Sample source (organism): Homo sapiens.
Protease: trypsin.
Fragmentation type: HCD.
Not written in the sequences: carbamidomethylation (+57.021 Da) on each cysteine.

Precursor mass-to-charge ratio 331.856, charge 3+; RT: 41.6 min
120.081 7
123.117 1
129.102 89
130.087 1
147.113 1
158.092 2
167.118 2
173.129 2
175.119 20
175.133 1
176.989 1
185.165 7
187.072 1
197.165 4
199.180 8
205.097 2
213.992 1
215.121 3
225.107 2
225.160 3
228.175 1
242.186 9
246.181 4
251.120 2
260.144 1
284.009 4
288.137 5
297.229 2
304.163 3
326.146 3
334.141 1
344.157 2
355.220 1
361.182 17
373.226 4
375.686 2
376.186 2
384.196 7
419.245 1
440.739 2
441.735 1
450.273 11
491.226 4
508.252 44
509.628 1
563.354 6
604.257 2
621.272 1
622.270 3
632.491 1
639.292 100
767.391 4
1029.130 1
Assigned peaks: y1 = 175.119, y2 = 304.163, y3 = 361.182, y4 = 508.252, y5 = 639.292, y6 = 767.391, y6(2+) = 384.196, y7(2+) = 440.739, y1-NH3 = 158.092, y3-NH3 = 344.157, y4-NH3 = 491.226, y5-NH3 = 622.270, y6-NH3(2+) = 375.686, a2 = 199.180, int(GE) = 187.072, int(FG) = 205.097, int(LK) = 242.186, int(KM) = 260.144, int(FGE) = 334.141, int(LKM) = 373.226, imm F = 120.081
Top candidate: ILKMFGER
Estimated confidence: almost certain
Molecular formula: C45H76N12O11S
Backbone bonds with an ion: 7 of 7
Organism: Homo sapiens
Observed mass: 992.546 Da
Stretches of unproven order: none